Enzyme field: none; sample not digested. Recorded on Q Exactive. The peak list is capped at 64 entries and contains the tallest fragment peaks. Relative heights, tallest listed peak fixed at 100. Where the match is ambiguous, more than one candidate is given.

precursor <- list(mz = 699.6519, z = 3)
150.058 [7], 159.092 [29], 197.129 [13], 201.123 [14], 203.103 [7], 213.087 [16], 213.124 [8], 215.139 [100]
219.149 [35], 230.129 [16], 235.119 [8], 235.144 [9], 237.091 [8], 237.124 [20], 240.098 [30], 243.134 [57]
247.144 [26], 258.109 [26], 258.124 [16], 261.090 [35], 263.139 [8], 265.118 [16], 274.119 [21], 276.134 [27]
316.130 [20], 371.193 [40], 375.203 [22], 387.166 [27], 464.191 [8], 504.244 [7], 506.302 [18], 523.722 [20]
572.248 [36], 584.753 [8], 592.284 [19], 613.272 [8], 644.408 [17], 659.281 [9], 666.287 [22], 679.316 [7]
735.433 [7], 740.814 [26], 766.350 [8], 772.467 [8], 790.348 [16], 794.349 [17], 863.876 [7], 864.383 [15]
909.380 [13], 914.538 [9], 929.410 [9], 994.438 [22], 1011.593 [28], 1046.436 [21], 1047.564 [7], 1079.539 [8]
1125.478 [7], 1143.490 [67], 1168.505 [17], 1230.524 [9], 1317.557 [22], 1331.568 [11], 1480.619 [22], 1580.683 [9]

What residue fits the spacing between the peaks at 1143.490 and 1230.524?
The observed gap, 87.034, agrees with the residue mass of serine (S), 87.032.

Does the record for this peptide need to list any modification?
None.

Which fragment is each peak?
a2 = 215.14, y9 = 1143.49, b2 = 243.13, b3 = 371.19, y9^2 = 572.25, FV-28 internal = 219.15, y2-18 = 261.09, EQ-18 internal = 240.10, imm. W = 159.09, QF internal = 276.13, EQ internal = 258.11, FV internal = 247.14, y12^2 = 740.81, y12 = 1480.62, y11 = 1317.56, QFV internal = 375.20, y8 = 1046.44, SW internal = 274.12, y8^2 = 523.72, WE internal = 316.13, PHDNK internal = 592.28, y6 = 794.35, y13^2 = 790.35, y7 = 909.38, y11^2 = 659.28, y10 = 1230.52, VY-28 internal = 235.14, PH internal = 235.12, VY internal = 263.14, PHDN internal = 464.19, y9-18 = 1125.48, EQFV internal = 504.24, y1 = 150.06, PHDNKS internal = 679.32, y14^2 = 863.88

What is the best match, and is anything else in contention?
IEQFVYSSPHDNKSWEM
Estimated confidence: 99%
Other contenders: nothing close

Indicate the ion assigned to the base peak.
The m/z 215.139 peak is a2, meaning the first 2 residues (IE), charge 1+, minus CO.

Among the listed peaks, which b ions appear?
b2 and b3.

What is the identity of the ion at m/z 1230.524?
mz=1230.524; ion=y10; description=the last 10 residues (SPHDNKSWEM), charge 1+